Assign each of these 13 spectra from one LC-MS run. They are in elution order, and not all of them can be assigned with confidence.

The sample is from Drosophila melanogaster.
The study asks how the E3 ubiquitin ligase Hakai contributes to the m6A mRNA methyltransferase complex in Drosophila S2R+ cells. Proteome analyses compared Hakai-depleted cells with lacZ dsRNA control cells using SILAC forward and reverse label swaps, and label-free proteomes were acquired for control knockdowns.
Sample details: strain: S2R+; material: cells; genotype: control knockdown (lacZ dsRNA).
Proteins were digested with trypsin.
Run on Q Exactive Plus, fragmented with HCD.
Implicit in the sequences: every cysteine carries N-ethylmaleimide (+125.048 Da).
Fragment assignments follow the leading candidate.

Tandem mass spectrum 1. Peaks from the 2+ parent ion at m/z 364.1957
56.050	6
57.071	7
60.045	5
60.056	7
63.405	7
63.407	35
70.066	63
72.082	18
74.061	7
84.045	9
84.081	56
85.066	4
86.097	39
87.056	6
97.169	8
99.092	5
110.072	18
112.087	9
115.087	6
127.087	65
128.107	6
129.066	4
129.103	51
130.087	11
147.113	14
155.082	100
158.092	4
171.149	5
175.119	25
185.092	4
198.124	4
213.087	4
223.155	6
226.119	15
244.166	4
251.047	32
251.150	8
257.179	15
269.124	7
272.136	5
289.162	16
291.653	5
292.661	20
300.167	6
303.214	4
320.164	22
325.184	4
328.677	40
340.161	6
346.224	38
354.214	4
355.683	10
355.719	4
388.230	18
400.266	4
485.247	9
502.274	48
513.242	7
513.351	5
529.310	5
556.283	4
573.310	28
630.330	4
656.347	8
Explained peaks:
ion	m/z
y1 +R	175.119
y2 +N	289.162
y3 +V	388.230
y4 +N	502.274
y5 +A	573.310
y6 +G	630.330
b2 +(+26)-AG	155.082
b3 +A	226.119
b4 +N	340.161
y1-NH3	158.092
y2-NH3	272.136
y4-NH3	485.247
y5-NH3	556.283
a1	70.066
a2	127.087
a3	198.124
parent-NH3^2	355.683
internal-GA	129.066
imm V	72.082
imm N	87.056
imm R-NH3	112.087
ID: (+26)-AGANVNR (strong)
Calculated monoisotopic mass: 726.3773 Da; Share of listed intensity explained: 45%; Backbone bonds with an ion: 6 of 6; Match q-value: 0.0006

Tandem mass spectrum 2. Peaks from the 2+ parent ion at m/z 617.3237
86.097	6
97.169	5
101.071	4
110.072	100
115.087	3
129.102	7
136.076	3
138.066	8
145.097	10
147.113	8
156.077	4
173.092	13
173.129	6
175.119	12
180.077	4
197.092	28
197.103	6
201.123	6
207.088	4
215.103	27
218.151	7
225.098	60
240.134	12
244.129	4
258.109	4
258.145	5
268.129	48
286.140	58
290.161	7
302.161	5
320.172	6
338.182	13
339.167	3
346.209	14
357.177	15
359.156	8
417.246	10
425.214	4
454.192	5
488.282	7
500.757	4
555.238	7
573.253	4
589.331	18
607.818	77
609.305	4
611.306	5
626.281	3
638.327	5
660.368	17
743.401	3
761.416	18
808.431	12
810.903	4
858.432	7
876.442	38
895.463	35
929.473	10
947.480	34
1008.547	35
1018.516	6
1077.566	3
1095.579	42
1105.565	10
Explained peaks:
ion	m/z
y1 +R	175.119
y5	638.327
y7 +GI	808.431
y8 +S	895.463
y9 +I	1008.547
y10 +S	1095.579
b2 +HS	225.098
b3 +I	338.182
b4 +S	425.214
y10-H2O	1077.566
b2-H2O	207.088
b3-H2O	320.172
a2	197.103
parent-H2O^2	607.818
internal-SI-CO	173.129
internal-SI	201.123
internal-ISG-H2O	240.134
internal-ISG	258.145
imm L/I	86.097
imm Q	101.071
imm H	110.072
imm Y	136.076
ID: HSISGIQTYAR selected as M+1 (very strong)
Calculated monoisotopic mass: 1231.6309 Da; Share of listed intensity explained: 48%; Backbone bonds with an ion: 6 of 10; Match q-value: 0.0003

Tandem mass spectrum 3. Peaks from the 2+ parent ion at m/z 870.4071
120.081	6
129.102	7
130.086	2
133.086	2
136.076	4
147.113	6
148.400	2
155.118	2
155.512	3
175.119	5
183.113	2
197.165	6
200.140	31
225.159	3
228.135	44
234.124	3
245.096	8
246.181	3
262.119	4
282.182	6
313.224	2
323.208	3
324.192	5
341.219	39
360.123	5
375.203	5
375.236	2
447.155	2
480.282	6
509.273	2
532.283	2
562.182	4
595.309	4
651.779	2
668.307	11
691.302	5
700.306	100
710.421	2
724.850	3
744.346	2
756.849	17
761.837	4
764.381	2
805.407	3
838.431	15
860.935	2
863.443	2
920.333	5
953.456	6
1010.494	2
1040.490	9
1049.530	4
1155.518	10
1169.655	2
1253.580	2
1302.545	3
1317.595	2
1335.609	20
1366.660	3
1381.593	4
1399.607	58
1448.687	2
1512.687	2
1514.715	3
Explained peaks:
ion	m/z
y1 +K	147.113
y2 +V	246.181
y4 +SF	480.282
y5 +D	595.309
y8 +GSV	838.431
y9 +N(deam)	953.456
y10 +S	1040.490
y11 +D	1155.518
y12 +M(ox)	1302.545
y12^2	651.779
y13 +P	1399.607
y13^2	700.306
y14 +L	1512.687
y14^2	756.849
b2 +NL	228.135
b3 +L	341.219
y1-H2O	129.102
y1-NH3	130.086
y7-NH3	764.381
y13-CH4SO	1335.609
y13-H2O	1381.593
y13-CH4SO^2	668.307
y13-H2O^2	691.302
y14-CH4SO	1448.687
y14-CH4SO^2	724.850
b3-H2O	323.208
b3-NH3	324.192
a2	200.140
a3	313.224
internal-PM(ox)	245.096
internal-PM(ox)D	360.123
internal-PM(ox)DS	447.155
internal-PM(ox)DSN(deam)	562.182
imm F	120.081
ID: NLLPM(ox)DSN(deam)GSVDSFVK (very strong)
Calculated monoisotopic mass: 1738.8084 Da; Share of listed intensity explained: 83%; Backbone bonds with an ion: 11 of 15; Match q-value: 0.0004

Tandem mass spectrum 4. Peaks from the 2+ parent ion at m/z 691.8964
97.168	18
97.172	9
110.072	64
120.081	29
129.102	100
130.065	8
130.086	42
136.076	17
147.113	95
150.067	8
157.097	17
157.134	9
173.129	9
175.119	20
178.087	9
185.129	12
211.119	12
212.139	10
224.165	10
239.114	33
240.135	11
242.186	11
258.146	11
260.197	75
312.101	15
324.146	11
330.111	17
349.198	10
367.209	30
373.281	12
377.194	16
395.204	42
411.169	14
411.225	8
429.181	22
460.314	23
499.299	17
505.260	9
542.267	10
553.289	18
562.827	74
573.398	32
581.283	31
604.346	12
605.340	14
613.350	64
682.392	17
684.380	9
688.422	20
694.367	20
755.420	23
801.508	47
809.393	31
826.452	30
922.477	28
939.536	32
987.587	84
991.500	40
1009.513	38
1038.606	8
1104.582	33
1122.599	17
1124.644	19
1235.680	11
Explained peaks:
ion	m/z
y1 +K	147.113
y2 +I	260.197
y3 +I	373.281
y4 +S	460.314
y5 +I	573.398
y6 +D	688.422
y7 +L	801.508
y8 +W	987.587
y9 +H	1124.644
y9^2	562.827
y10^2 +T	613.350
b2 +GV	157.097
b3 +T	258.146
b4 +H	395.204
b5 +W	581.283
b6 +L	694.367
b7 +D	809.393
b8 +I	922.477
b9 +S	1009.513
b9^2	505.260
b10 +I	1122.599
b11 +I	1235.680
y1-NH3	130.086
y2-H2O	242.186
y10-H2O^2	604.346
b3-H2O	240.135
b4-H2O	377.194
b9-H2O	991.500
b10-H2O	1104.582
a2	129.102
a4	367.209
a5	553.289
parent-H2O^2	682.392
internal-TH-CO	211.119
internal-TH	239.114
internal-HW	324.146
imm H	110.072
ID: GVTHWLDISIIK selected as M+1 (very strong)
Calculated monoisotopic mass: 1380.7765 Da; Share of listed intensity explained: 76%; Backbone bonds with an ion: 10 of 11; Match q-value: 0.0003

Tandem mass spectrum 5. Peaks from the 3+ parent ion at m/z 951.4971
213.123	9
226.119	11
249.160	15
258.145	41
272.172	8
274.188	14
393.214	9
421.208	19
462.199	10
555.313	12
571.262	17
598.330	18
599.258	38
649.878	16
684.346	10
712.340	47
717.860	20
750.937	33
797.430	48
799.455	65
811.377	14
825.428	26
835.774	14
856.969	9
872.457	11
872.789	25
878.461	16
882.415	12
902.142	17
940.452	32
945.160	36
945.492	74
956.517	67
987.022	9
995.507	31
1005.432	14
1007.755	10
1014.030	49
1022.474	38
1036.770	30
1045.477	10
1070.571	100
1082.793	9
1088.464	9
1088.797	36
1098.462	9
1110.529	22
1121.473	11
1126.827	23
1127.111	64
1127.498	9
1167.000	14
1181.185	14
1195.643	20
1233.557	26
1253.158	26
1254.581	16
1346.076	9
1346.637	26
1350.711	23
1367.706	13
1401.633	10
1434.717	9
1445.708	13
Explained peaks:
ion	m/z
y2 +VR	274.188
y11^2	649.878
y14^2 +LGE	799.455
y15^2 +D	856.969
y17^2 +AQ	956.517
y18^2 +D	1014.030
y19^2 +L	1070.571
y20^2 +L	1127.111
y21^2 +H	1195.643
y22^2 +D	1253.158
y22^3	835.774
y23^3 +Q	878.461
y24^3 +A	902.142
b4	462.199
b5 +H	599.258
b6 +L	712.340
b7 +L	825.428
b8 +D	940.452
b11 +AQD	1254.581
a5	571.262
a6	684.346
a7	797.430
parent-H2O^3	945.160
parent-NH3^3	945.492
ID: FAQDHLLDAQDLGESQRLELAQVVR selected as M+1 (strong)
Calculated monoisotopic mass: 2850.4624 Da; Share of listed intensity explained: 55%; Backbone bonds with an ion: 12 of 24; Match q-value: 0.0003

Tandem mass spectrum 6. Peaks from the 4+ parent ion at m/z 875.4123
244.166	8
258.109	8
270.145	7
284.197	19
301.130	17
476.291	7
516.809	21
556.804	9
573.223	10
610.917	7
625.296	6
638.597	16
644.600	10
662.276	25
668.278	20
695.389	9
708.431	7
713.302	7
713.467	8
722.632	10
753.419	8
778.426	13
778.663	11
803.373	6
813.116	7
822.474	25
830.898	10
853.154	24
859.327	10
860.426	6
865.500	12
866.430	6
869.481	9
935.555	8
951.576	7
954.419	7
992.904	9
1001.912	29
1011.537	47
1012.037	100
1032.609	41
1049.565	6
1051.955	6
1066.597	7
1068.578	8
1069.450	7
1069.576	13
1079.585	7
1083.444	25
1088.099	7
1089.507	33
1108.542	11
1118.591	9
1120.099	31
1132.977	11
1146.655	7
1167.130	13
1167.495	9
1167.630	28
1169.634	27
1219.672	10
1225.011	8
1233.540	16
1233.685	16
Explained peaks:
ion	m/z
y6	708.431
y7 +N	822.474
y8 +I	935.555
y9 +P	1032.609
y9^2	516.809
y10 +N	1146.655
y11 +S	1233.685
b14^2	859.327
b14^3	573.223
b15^3 +I	610.917
b16^3 +T	644.600
b17^2 +A	1001.912
b17^3	668.278
b18^2 +Y	1083.444
b18^3	722.632
b19^2 +V	1132.977
b25^3	954.419
b17-H2O^2	992.904
b20-H2O^2	1167.495
b21-NH3^2	1225.011
ID: M(ox)DEYQREHSDASHDITAYVSNPINAYLLTK selected as M+1 (strong)
Calculated monoisotopic mass: 3496.6205 Da; Share of listed intensity explained: 31%; Backbone bonds with an ion: 12 of 29; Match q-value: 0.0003

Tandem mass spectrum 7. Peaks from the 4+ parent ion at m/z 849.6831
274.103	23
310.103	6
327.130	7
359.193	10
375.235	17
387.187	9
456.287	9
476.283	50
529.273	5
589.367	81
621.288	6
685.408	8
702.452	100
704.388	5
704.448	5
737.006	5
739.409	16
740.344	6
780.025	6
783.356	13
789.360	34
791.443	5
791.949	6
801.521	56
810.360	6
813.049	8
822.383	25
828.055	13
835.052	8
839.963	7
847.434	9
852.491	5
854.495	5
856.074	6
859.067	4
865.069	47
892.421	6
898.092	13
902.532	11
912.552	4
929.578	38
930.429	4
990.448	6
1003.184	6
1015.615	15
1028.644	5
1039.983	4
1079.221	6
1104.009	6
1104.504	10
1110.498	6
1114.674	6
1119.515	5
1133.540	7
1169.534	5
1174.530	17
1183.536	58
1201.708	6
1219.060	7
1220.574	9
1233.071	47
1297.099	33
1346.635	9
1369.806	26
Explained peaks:
ion	m/z
y3 +SLR	375.235
y4 +T	476.283
y5 +I	589.367
y6 +L	702.452
y7 +V	801.521
y8 +Q	929.578
y9 +V	1028.644
y28^3	1003.184
y30^3 +DI	1079.221
b3 +SAD	274.103
b4 +I	387.187
b6 +YA	621.288
b23^2	1183.536
b23^3	789.360
b24^2 +V	1233.071
b24^3	822.383
b25^2 +Q	1297.099
b25^3	865.069
b26^2 +V	1346.635
b26^3	898.092
y8-NH3	912.552
y8-H2O^2	456.287
b22-NH3^2	1110.498
b23-H2O^2	1174.530
a4	359.193
ID: SADIYAISHIEGTNTHHSAGSSEVQVLITSLR selected as M+2 (strong)
Calculated monoisotopic mass: 3392.6961 Da; Share of listed intensity explained: 71%; Backbone bonds with an ion: 11 of 31; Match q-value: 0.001

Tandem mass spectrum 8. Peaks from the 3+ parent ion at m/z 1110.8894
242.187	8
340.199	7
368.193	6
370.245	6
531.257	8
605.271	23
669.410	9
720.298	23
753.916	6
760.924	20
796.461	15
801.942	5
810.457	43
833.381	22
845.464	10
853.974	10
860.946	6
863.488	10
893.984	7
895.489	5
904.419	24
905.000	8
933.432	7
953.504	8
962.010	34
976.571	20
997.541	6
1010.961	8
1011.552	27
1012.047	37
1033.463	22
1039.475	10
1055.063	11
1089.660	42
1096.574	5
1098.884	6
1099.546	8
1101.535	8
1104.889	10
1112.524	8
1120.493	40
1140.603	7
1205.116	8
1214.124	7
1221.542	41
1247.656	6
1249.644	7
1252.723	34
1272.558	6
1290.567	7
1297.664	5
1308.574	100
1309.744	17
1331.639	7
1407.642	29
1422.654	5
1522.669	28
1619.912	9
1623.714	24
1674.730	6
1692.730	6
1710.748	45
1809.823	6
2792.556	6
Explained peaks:
ion	m/z
y4	605.271
y5 +D	720.298
y6 +L	833.381
y7 +A	904.419
y8 +E	1033.463
y9 +S	1120.493
y10 +T	1221.542
y11 +S	1308.574
y12 +V	1407.642
y13 +D	1522.669
y14 +T	1623.714
y15 +S	1710.748
y16 +V	1809.823
y18^2 +PN	1010.961
y19^2 +G	1039.475
b2 +LK	242.187
b3 +Q	370.245
b5 +WL	669.410
b7 +GH	863.488
b8 +I	976.571
b9 +I	1089.660
b10 +Y	1252.723
b11 +G	1309.744
b13^2 +PN	760.924
b14 +V	1619.912
b14^2	810.457
b15^2 +S	853.974
b17^2 +TD	962.010
b18^2 +V	1011.552
b19^2 +S	1055.063
y11-H2O	1290.567
y15-H2O	1692.730
b14-NH3^2	801.942
b16-H2O^2	895.489
b17-NH3^2	953.504
b20-H2O^2	1096.574
b22-NH3^2	1205.116
parent-NH3^3	1104.889
internal-GPNV	368.193
b18^2+i	1012.047
ID: LKQWLGHIIYGPNVSTDVSTSEALDTTCR selected as M+1 (very strong)
Calculated monoisotopic mass: 3328.6398 Da; Share of listed intensity explained: 83%; Backbone bonds with an ion: 21 of 28; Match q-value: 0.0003

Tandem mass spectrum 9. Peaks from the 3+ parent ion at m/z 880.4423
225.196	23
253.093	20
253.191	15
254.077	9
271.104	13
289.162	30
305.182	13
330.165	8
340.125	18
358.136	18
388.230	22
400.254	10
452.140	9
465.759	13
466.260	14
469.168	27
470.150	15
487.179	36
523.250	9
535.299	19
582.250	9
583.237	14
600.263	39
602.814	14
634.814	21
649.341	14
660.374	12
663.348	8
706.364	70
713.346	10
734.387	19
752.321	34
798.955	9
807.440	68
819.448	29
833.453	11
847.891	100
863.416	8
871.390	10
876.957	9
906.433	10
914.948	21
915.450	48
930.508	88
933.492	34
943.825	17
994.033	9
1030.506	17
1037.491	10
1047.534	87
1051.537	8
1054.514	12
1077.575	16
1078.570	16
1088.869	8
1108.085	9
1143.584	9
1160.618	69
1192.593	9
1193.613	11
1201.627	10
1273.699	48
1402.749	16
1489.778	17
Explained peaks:
ion	m/z
y10	1160.618
y11^2 +H	649.341
y10-NH3	1143.584
b7-H2O	819.448
ID: LN(deam)LKYFGDKDM(ox)HVALSYHLMAR (weak)

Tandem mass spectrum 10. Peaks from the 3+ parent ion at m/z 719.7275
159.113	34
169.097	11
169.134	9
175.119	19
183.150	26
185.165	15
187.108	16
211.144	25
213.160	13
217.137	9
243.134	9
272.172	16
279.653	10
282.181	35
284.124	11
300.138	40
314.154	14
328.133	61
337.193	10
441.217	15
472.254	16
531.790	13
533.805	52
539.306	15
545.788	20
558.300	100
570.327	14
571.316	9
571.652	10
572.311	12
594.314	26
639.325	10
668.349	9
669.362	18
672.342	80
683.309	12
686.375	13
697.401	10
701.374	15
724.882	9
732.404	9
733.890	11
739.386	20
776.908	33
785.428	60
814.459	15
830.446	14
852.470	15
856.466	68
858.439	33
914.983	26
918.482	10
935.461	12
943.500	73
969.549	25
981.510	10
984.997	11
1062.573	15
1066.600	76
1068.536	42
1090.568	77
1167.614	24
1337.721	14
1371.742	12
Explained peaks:
ion	m/z
y1 +R	175.119
y6	558.300
y6^2	279.653
y7 +N	672.342
y8 +I	785.428
y9 +A	856.466
y10 +L	969.549
y11 +P	1066.600
y11^2	533.805
b6	701.374
b7 +L	814.459
b8 +E	943.500
b8^2	472.254
b9 +F	1090.568
b9^2	545.788
b10^2 +P	594.314
b12 +LA	1371.742
b12^2	686.375
a9	1062.573
internal-PL-CO	183.150
internal-PL	211.144
internal-LE	243.134
internal-PLA	282.181
ID: YGRNPLLEFPLAINPSGAAR selected as M+1 (very strong)
Calculated monoisotopic mass: 2155.1538 Da; Share of listed intensity explained: 56%; Backbone bonds with an ion: 10 of 19; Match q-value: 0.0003

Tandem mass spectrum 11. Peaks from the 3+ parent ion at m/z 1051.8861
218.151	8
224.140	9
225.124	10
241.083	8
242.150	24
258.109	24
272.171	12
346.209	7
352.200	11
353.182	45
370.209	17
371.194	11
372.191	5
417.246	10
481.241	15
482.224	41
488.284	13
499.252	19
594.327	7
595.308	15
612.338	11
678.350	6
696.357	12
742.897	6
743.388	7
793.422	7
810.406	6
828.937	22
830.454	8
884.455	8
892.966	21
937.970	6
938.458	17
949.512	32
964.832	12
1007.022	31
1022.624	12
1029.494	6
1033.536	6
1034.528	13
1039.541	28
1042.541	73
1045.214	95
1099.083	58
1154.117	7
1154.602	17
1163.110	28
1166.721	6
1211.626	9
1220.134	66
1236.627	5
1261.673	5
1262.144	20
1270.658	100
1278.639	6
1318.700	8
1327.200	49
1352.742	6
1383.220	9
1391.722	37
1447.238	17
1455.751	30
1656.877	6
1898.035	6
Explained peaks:
ion	m/z
y2 +AK	218.151
y3 +Q	346.209
y4 +A	417.246
y5 +A	488.284
y13^2	742.897
y14^2 +T	793.422
y15 +A	1656.877
y15^2	828.937
y16^2 +Q	892.966
y17^2 +L	949.512
y18^2 +D	1007.022
y19^2 +A	1042.541
y20^2 +L	1099.083
y21^2 +Q	1163.110
y22^2 +N	1220.134
y23^2 +T	1270.658
y24^2 +L	1327.200
y25^2 +E	1391.722
y26^2 +Q	1455.751
b2 +QL	242.150
b3 +Q	370.209
b4 +E	499.252
b5 +L	612.338
y16-NH3^2	884.455
y19-H2O^2	1033.536
y21-H2O^2	1154.117
y21-NH3^2	1154.602
y22-NH3^2	1211.626
y23-NH3^2	1262.144
y25-NH3^2	1383.220
y26-NH3^2	1447.238
b2-H2O	224.140
b2-NH3	225.124
b3-H2O	352.200
b3-NH3	353.182
b4-H2O	481.241
b4-NH3	482.224
b5-H2O	594.327
b5-NH3	595.308
b6-NH3	696.357
b7-NH3	810.406
b8-NH3	938.458
b11-H2O	1236.627
parent-H2O^3	1045.214
internal-QE	258.109
internal-LQE	371.194
ID: QLQELTNQLADLQATNEELRQQVAAQAK selected as M+2 (very strong)
Calculated monoisotopic mass: 3150.6269 Da; Share of listed intensity explained: 87%; Backbone bonds with an ion: 18 of 27; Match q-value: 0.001

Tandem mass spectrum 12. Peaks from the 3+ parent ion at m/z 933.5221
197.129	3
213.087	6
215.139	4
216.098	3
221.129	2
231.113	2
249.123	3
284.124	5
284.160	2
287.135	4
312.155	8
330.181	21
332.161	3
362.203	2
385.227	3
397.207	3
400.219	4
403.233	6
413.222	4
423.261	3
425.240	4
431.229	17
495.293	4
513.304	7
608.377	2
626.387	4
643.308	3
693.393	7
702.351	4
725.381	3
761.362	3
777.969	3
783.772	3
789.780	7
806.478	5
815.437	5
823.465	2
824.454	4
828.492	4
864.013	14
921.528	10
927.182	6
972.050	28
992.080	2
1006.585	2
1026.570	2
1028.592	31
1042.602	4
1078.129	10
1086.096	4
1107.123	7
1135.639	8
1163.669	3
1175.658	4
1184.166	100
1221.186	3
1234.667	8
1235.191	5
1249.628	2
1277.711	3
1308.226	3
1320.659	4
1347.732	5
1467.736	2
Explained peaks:
ion	m/z
y3 +YLK	423.261
y6 +GNV	693.393
y7 +I	806.478
y9 +SL	1006.585
y11 +LC	1347.732
y19^2	1086.096
b2 +SQ	216.098
b3 +A	287.135
b4 +L	400.219
b5 +L	513.304
b6 +I	626.387
b5-H2O	495.293
b6-H2O	608.377
parent-NH3^3	927.182
ID: SQALLIPSLGELQVLCSLIGNVYLK selected as M+2 (strong); else SQALLIPSLGELQ(deam)VLCSLIGNVYLK selected as M+1 (very weak)
Deamidation and a 13C precursor both add about 1 Da.
Calculated monoisotopic mass: 2795.5507 Da; Share of listed intensity explained: 13%; Backbone bonds with an ion: 10 of 24; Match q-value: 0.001

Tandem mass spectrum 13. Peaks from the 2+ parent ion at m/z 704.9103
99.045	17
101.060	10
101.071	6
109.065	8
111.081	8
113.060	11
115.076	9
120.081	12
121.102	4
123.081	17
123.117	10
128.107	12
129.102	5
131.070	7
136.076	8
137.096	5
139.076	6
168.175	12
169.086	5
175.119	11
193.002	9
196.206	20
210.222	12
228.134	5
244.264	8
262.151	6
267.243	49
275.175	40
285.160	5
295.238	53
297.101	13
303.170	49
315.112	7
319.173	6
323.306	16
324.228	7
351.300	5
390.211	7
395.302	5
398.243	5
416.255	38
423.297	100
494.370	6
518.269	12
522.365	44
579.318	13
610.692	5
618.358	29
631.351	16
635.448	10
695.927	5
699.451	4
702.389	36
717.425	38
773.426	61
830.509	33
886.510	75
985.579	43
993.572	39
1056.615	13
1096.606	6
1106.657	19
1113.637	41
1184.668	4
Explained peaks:
ion	m/z
y1 +R	175.119
y2 +S	262.151
y6	618.358
y7 +V	717.425
y8 +I	830.509
y9 +Y	993.572
y10 +L	1106.657
b2 +(ac)-LF	303.170
b3 +L	416.255
b4 +Y	579.318
b2-H2O	285.160
b3-H2O	398.243
a1	128.107
a2	275.175
imm F	120.081
imm Y	136.076
ID: (ac)-LFLYIVGSVLSR (moderate)